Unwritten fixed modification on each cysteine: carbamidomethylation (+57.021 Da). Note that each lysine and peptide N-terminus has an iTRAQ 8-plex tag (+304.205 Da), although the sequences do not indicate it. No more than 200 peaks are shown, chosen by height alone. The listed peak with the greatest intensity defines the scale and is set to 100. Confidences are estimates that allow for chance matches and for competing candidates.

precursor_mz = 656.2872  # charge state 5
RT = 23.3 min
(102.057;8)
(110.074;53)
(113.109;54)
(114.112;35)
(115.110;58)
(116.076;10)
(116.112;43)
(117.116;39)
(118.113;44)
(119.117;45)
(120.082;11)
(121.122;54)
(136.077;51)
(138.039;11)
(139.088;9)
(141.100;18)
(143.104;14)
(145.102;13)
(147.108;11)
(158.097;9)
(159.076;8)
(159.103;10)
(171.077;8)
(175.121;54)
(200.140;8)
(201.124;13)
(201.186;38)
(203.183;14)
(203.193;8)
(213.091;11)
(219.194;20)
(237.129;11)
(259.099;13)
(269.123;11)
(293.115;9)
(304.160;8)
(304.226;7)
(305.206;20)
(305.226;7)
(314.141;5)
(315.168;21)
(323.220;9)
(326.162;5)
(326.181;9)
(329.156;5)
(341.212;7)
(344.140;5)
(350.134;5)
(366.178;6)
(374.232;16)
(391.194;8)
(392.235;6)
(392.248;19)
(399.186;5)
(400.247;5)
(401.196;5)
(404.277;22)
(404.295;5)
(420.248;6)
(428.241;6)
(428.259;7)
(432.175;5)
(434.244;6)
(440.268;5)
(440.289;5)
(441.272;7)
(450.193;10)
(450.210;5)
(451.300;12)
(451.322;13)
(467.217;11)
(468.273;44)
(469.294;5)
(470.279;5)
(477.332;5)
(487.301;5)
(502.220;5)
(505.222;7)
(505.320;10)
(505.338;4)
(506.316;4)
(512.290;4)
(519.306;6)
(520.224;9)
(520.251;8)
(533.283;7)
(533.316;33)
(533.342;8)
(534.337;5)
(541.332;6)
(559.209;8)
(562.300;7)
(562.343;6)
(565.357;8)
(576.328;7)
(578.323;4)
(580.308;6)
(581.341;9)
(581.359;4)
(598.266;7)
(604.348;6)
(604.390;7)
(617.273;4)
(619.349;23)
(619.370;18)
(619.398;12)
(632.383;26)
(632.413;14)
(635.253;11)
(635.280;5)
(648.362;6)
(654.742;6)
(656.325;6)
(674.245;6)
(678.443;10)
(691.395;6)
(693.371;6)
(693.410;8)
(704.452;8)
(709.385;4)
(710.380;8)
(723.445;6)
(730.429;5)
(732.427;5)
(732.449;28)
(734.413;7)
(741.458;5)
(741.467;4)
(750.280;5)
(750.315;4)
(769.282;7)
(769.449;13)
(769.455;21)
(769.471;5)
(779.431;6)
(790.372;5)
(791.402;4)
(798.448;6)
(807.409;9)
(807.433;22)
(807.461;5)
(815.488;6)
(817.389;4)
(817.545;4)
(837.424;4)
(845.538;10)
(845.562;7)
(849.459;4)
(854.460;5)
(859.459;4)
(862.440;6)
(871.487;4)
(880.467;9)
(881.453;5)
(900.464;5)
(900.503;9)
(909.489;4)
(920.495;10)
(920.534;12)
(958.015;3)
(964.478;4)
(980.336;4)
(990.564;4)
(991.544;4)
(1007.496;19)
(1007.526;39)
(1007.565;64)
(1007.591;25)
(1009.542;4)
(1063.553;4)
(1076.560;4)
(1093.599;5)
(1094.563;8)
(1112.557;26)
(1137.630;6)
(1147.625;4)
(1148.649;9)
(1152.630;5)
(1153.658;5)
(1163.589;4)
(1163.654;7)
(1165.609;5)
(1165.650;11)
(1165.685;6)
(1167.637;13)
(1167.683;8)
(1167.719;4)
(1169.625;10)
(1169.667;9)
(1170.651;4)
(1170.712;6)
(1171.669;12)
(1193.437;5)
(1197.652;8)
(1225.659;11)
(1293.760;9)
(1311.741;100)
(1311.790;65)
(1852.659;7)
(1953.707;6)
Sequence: VEVHMPDLVTGEENDDGRDDDDESER
Posterior probability: 0.99
Competing matches: none
Elemental formula: C124[13C]7H205N38[15N]O57S | Calculated mass: 3276.4267 Da | Error: -8.3 ppm | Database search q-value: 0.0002 | Neutral mass: 3276.400 Da | Residues whose order the peaks leave open: P6-D7, G11-E13, N14-D16, G17-R18
Annotation: 110.074 immonium H, 113.109 reporter, 114.112 reporter, 115.110 reporter, 116.112 reporter, 117.116 reporter, 118.113 reporter, 119.117 reporter, 121.122 reporter, 175.121 y1, 304.160 y2, 391.194 y3, 404.277 b1, 502.220 y4-H2O, 505.320 a2, 520.224 y4, 533.316 b2, 604.390 a3, 632.383 b3, 635.253 y5, 750.280 y6, 769.282 y13 2+, 769.449 b4, 900.503 b5, 980.336 y8, 1094.563 b7-H2O, 1112.557 b7, 1193.437 y10, 1197.652 a8, 1225.659 b8, 1852.659 y16, 1953.707 y17
Probable co-eluting peptide: SINLLYER (2+, m/z 656.38): 580.308 y4, 619.370 b3, 732.449 b4, 807.433 y6, 845.538 b5

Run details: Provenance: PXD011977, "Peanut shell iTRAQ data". Sample: Arachis hypogaea. Sample conditions: run type: fraction series; material: shell; extract: high-pH reversed-phase peptide fraction; itraq channels: mixed treatment conditions. The enzyme used for digestion was trypsin. For these measurements the instrument was TripleTOF 5600.